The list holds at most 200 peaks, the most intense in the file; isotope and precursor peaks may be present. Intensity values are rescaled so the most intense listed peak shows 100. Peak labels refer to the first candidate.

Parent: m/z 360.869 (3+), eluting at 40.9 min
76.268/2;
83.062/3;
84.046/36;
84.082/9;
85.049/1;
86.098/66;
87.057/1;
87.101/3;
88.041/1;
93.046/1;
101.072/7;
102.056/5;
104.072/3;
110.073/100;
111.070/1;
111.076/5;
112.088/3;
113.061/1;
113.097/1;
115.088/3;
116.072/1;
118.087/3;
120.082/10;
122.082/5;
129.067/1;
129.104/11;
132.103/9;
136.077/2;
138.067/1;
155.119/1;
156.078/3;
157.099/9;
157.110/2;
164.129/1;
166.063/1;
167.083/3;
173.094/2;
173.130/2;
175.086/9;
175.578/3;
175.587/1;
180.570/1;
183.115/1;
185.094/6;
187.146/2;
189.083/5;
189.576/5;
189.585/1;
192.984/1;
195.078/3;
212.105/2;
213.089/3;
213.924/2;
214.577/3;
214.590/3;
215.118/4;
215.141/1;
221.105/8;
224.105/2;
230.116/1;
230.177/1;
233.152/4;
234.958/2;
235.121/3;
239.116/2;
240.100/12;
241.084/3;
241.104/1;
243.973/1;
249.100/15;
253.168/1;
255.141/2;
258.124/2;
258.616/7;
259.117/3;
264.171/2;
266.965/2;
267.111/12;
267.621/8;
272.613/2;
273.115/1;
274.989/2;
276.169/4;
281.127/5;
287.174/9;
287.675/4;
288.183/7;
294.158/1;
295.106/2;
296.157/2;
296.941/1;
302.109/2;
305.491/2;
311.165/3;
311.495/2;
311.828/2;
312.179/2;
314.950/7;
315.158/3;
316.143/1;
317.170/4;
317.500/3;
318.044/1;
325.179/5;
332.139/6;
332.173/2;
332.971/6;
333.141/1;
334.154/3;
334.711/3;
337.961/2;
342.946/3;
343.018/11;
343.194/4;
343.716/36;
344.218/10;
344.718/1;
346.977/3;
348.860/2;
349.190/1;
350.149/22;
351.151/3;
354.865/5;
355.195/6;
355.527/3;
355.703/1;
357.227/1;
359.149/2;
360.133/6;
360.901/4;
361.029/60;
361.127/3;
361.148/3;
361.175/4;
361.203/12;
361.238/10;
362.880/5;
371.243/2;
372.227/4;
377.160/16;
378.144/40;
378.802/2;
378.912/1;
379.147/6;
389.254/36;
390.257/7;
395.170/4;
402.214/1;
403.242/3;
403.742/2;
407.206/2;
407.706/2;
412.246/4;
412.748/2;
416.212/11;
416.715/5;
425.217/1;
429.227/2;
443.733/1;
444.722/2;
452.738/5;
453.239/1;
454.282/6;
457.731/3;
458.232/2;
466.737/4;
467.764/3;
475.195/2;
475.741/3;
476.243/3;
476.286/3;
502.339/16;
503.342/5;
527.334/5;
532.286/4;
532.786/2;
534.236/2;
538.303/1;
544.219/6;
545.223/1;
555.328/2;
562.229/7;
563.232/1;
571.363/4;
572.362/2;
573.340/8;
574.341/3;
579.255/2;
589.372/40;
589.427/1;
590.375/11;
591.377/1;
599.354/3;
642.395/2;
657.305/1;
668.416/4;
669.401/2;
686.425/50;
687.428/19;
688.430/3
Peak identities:
132.103 y1 +L
233.152 y2 +T
389.254 y3 +R
502.339 y4 +I
589.372 y5 +S
686.425 y6 +P
343.716 y6++
412.246 y7++ +H
395.170 b3 +QEH
579.255 b5 +PS
215.141 y2-H2O
371.243 y3-H2O
372.227 y3-NH3
571.363 y5-H2O
668.416 y6-H2O
669.401 y6-NH3
334.711 y6-H2O++
403.242 y7-H2O++
467.764 y8-H2O++
240.100 b2-H2O
241.084 b2-NH3
377.160 b3-H2O
378.144 b3-NH3
189.083 b3-H2O++
189.576 b3-NH3++
475.195 b4-NH3
562.229 b5-NH3
281.127 b5-H2O++
416.212 b7-NH3++
466.737 b8-NH3++
101.072 a1
230.116 a2
354.865 prec-H2O+++
355.195 prec-NH3+++
157.099 int. PS-CO
167.083 int. PS-H2O
185.094 int. PS
235.121 int. HP
239.116 int. EH-CO
249.100 int. EH-H2O
267.111 int. EH
357.227 int. SIR
454.282 int. PSIR
555.328 int. PSIRT
84.046 imm E-H2O
86.098 imm L/I
102.056 imm E
110.073 imm H
112.088 imm R-NH3
85.049 imm E-H2O isotope
87.101 imm L/I isotope
111.076 imm H isotope
189.585 b3-H2O++ isotope
241.104 b2-H2O isotope
344.218 y6++ isotope
344.718 y6++ 2nd isotope
355.527 prec-NH3+++ isotope
379.147 b3-NH3 isotope
390.257 y3 isotope
403.742 y7-H2O++ isotope
412.748 y7++ isotope
416.715 b7-NH3++ isotope
503.342 y4 isotope
563.232 b5-NH3 isotope
572.362 y5-H2O isotope
590.375 y5 isotope
591.377 y5 2nd isotope
687.428 y6 isotope
688.430 y6 2nd isotope
Suggested sequence: QEHPSIRTL
Probability correct: 0.99
Modifications: none
Theoretical neutral mass: 1079.5724 Da
Bonds covered: 7 of 8
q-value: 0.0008
Observed mass: 1079.585 Da
Residues whose order the peaks leave open: Q1-E2

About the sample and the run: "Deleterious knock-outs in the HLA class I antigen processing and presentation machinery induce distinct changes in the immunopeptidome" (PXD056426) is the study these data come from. This one is from Homo sapiens. The sample: strain: HAP1; material: cultured cells; extract: HLA class I immunopeptides (W6/32 immunoprecipitation). The workflow contained no protease digestion step. Fragmentation: HCD; instrument: Q Exactive HF.